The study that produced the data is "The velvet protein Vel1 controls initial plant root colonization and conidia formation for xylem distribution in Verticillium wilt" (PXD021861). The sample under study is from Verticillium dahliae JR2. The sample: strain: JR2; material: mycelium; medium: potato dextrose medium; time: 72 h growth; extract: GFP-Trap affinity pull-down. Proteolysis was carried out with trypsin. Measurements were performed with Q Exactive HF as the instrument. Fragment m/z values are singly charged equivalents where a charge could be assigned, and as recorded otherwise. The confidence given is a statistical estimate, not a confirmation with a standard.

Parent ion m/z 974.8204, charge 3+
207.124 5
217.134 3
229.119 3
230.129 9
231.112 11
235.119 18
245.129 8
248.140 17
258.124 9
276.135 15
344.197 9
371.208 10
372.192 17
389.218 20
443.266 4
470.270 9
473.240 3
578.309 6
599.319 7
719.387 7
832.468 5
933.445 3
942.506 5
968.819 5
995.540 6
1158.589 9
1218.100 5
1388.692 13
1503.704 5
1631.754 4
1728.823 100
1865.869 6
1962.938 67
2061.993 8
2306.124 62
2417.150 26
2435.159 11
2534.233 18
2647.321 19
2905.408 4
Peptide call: QFLVEPFVPHPQDTEYYINIMSVR - 99%
Chemical formula: C136H200N32O38S
Theoretical neutral mass: 2921.4422 Da
Precursor error: -1.0 ppm
Explained intensity: 95%
Bonds covered: 15 of 23
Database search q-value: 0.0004
Observed mass: 2921.439 Da
Order not shown by the fragments: Q1-F2, P6-F7, T14-E15, N19-R24
Matched peaks: 1728.82 = y14, 1962.94 = y16, 2306.12 = y19, 2417.15 = y20-H2O, 389.22 = b3, 2647.32 = y22, 235.12 = int(PH), 2534.23 = y21, 372.19 = b3-NH3, 248.14 = a2, 276.14 = b2, 1388.69 = y11, 2435.16 = y20, 371.21 = b3-H2O, 344.20 = y3-NH3, 258.12 = b2-H2O, 1158.59 = y9, 470.27 = b4-H2O, 245.13 = int(PF), 2061.99 = y17, 599.32 = b5-H2O, 719.39 = y6, 1865.87 = y15, 995.54 = y8, 578.31 = int(PFVPH), 207.12 = int(PH-CO), 1218.10 = y20++, 942.51 = b8-H2O, 832.47 = y7, 1503.70 = y12, 968.82 = precursor-H2O+++, 1631.75 = y13, 933.45 = y15++, 217.13 = int(PF-CO), 229.12 = int(VE), 473.24 = int(VEPF)